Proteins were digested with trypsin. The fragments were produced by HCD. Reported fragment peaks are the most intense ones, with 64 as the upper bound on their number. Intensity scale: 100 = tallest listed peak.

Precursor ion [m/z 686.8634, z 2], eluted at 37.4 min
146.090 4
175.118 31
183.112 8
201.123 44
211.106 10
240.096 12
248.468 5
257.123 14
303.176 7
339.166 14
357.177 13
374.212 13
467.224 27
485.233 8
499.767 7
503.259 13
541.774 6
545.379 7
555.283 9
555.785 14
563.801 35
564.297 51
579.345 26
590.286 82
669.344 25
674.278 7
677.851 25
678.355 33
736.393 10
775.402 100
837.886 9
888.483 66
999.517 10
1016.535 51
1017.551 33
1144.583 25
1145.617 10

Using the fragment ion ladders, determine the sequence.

The neutral mass calculated from the precursor m/z 686.8634 and charge 2+ is 1371.712 Da.

y ladder, read from the C-terminal end, beginning with water plus a proton (19.018):
y1 175.118: +156.100 = R
y2 303.176: +128.058 = Q
y3 374.212: +71.036 = A
y4 503.259: +129.047 = E
y5 590.286: +87.027 = S
y6 775.402: +185.116 = K(+57.02)
y7 888.483: +113.081 = L/I
y8 1016.535: +128.052 = Q
From the last y ion to the intact peptide (MH+): 356.18 = a gap of unknown composition

Start at 1.007 (a proton) and follow the b series from the N-terminus:
b(n) 357.177: +356.170 = a gap of unknown composition
b(n) 485.233: +128.056 = Q

These singly charged ions give only part of the sequence: (356.170 Da)QLK(cam)SEAQR. Mass does not tell L from I, so L stands for either.

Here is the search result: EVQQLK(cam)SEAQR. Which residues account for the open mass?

Gap 356.170 -> EVQ (356.170)
Total: 1371.711 Da calculated, 1371.712 Da from the precursor.

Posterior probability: 90%
Interpreted peaks:
mz,ion
175.118,y1+
201.123,a2+
211.106,b2-H2O+
257.123,internal QQ
303.176,y2+
339.166,b3-H2O+
357.177,b3+
374.212,y3+
467.224,b4-H2O+
485.233,b4+
499.767,y8-H2O++
503.259,y4+
563.801,y9-H2O++
564.297,y9-NH3++
590.286,y5+
677.851,precursor-H2O++
678.355,precursor-H2O++ 13C
775.402,y6+
888.483,y7+
1016.535,y8+